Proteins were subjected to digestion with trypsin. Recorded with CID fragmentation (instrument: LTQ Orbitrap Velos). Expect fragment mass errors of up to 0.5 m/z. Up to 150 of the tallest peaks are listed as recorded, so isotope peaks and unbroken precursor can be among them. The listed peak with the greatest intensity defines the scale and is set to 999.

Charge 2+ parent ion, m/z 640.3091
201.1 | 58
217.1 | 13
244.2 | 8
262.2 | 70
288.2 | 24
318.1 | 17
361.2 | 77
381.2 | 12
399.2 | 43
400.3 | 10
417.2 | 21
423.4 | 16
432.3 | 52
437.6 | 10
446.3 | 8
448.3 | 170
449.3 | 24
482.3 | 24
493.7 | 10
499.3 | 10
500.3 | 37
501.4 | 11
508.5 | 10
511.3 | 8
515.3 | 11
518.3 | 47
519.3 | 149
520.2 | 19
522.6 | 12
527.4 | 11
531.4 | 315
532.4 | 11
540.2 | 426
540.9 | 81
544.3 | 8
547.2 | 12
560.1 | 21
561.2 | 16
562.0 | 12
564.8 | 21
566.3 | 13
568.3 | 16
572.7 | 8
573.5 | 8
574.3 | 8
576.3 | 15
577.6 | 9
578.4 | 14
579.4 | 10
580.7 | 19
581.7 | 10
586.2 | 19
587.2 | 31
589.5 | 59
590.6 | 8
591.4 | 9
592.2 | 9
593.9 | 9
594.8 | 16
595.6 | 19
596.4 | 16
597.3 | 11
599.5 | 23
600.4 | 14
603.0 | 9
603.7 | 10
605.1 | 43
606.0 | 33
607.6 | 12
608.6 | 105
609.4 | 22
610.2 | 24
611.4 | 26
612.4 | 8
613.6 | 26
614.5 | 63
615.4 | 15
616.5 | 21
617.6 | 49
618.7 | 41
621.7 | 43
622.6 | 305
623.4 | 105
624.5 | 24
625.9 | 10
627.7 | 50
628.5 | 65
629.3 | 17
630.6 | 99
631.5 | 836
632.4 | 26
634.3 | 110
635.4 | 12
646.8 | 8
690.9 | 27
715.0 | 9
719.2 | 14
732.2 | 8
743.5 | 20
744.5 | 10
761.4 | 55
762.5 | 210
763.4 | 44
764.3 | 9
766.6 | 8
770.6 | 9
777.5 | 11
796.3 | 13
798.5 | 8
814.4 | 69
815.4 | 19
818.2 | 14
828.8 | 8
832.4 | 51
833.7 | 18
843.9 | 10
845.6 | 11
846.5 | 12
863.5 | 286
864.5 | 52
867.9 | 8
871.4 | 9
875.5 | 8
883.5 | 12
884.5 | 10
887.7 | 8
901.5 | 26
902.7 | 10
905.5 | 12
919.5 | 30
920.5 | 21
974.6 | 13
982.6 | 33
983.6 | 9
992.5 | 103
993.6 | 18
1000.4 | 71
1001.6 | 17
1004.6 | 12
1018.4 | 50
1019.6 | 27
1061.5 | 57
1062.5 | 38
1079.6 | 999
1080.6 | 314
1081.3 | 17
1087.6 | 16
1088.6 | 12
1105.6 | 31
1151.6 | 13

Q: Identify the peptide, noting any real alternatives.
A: TVSETQDASVSR (near certain)

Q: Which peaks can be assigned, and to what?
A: 262.2 y(2), 361.2 y(3), 448.3 y(4), 519.3 y(5), 634.3 y(6), 762.5 y(7), 863.5 y(8), 432.3 y(8)²⁺, 992.5 y(9), 1079.6 y(10), 540.2 y(10)²⁺, 201.1 b(2), 288.2 b(3), 417.2 b(4), 518.3 b(5), 761.4 b(7), 832.4 b(8), 919.5 b(9), 1018.4 b(10), 1105.6 b(11), 1061.5 y(10)-H2O, 531.4 y(10)-H2O²⁺, 399.2 b(4)-H2O, 500.3 b(5)-H2O, 814.4 b(8)-H2O, 901.5 b(9)-H2O, 1000.4 b(10)-H2O, 631.5 precursor-H2O²⁺, 400.3 b(4)-H2O iso1, 449.3 y(4) iso1, 501.4 b(5)-H2O iso1, 520.2 y(5) iso1, 635.4 y(6) iso1, 763.4 y(7) iso1, 815.4 b(8)-H2O iso1, 864.5 y(8) iso1, 902.7 b(9)-H2O iso1, 920.5 b(9) iso1, 993.6 y(9) iso1, 1001.6 b(10)-H2O iso1, 1019.6 b(10) iso1, 1080.6 y(10) iso1

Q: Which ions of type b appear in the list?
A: b2, b3, b4, b5, b7, b8, b9, b10 and b11.

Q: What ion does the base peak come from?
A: m/z 1079.6 is assigned as y(10), that is, the last 10 residues (SETQDASVSR), charge 1+.